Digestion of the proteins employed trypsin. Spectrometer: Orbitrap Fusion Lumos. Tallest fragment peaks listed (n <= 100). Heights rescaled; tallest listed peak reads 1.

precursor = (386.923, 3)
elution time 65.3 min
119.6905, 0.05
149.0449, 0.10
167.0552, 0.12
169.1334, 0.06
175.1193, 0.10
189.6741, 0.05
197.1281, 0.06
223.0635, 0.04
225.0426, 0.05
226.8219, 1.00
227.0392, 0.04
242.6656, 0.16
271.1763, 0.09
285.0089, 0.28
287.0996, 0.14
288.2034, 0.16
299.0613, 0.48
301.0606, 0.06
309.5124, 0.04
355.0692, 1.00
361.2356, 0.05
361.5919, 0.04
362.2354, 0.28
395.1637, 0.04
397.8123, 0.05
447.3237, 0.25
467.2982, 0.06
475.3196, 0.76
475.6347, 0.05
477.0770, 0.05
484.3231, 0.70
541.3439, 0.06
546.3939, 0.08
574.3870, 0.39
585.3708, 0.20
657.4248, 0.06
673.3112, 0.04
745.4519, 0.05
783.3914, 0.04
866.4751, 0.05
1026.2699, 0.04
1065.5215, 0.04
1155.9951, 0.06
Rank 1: (tmtpro)-GLVTPVLR, probability 0.99
Modified residues: a TMTpro tag on the N-terminus; Elemental formula: C47[13C]7H96N12[15N]2O13; Calculated monoisotopic mass: 1157.7457 Da; Intensity explained: 45%; Bond coverage: 6 of 7; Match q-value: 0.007; Measured neutral mass: 1157.747 Da; Residues the ladder does not order: P5-V6
Peak identities: PV-CO internal 169.1334, y1 175.1193, PV internal 197.1281, y4++ 242.6656, y2-NH3 271.1763, y2 288.2034, b1 362.2354, a2 447.3237, y4-NH3 467.2982, b2 475.3196, y4 484.3231, a3 546.3939, b3 574.3870, y5 585.3708, b4-H2O 657.4248